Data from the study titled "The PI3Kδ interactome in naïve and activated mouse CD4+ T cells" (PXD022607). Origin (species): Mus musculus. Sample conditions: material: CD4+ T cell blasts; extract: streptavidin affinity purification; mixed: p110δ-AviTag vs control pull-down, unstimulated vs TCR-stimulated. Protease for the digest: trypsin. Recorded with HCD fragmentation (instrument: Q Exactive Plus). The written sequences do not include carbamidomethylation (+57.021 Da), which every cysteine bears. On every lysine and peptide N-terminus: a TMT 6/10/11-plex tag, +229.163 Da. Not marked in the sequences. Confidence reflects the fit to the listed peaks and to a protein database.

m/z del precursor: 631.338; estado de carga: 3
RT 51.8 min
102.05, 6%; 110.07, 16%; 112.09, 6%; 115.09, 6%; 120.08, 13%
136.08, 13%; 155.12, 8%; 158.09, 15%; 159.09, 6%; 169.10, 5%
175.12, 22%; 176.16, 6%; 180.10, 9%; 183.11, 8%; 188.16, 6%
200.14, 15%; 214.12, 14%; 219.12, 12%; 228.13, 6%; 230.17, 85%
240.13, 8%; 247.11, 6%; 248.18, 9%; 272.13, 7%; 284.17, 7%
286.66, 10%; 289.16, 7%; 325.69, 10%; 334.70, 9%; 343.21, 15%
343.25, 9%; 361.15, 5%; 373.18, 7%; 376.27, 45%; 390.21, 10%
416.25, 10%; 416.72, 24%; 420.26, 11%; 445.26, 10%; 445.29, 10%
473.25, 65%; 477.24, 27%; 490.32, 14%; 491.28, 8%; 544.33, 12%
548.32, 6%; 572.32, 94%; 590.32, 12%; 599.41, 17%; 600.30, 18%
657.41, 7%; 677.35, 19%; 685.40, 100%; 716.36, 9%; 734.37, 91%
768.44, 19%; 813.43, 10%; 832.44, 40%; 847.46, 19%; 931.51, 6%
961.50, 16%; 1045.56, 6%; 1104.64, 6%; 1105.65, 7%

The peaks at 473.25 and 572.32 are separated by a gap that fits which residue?
The gap equals 99.07 and corresponds to valine (V), which has a residue mass of 99.07.

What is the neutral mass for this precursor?
The value is 1890.992 Da, the product of (m/z − 1.00728) and 3.

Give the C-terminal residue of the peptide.
Residue: arginine (R).

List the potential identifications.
{"NEVLM(ox)VNIGSLSTGGR": "99%"}

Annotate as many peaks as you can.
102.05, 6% imm E; 110.07, 16% none; 112.09, 6% imm R-NH3; 115.09, 6% none; 120.08, 13% none
136.08, 13% none; 155.12, 8% none; 158.09, 15% y1-NH3; 159.09, 6% none; 169.10, 5% none
175.12, 22% y1; 176.16, 6% none; 180.10, 9% none; 183.11, 8% none; 188.16, 6% none
200.14, 15% internal NI-CO; 214.12, 14% internal VN; 219.12, 12% internal M(ox)V-CO; 228.13, 6% internal NI; 230.17, 85% intact tag
240.13, 8% none; 247.11, 6% internal M(ox)V; 248.18, 9% none; 272.13, 7% y3-NH3; 284.17, 7% none
286.66, 10% none; 289.16, 7% y3; 325.69, 10% none; 334.70, 9% none; 343.21, 15% none
343.25, 9% none; 361.15, 5% internal M(ox)VN; 373.18, 7% y4-NH3; 376.27, 45% none; 390.21, 10% y4
416.25, 10% none; 416.72, 24% none; 420.26, 11% none; 445.26, 10% a2; 445.29, 10% none
473.25, 65% b2; 477.24, 27% y5; 490.32, 14% none; 491.28, 8% none; 544.33, 12% a3
548.32, 6% none; 572.32, 94% b3; 590.32, 12% y6; 599.41, 17% none; 600.30, 18% none
657.41, 7% a4; 677.35, 19% y7; 685.40, 100% b4; 716.36, 9% y8-H2O; 734.37, 91% y8
768.44, 19% b5-CH4SO; 813.43, 10% none; 832.44, 40% b5; 847.46, 19% y9; 931.51, 6% b6
961.50, 16% y10; 1045.56, 6% b7; 1104.64, 6% none; 1105.65, 7% none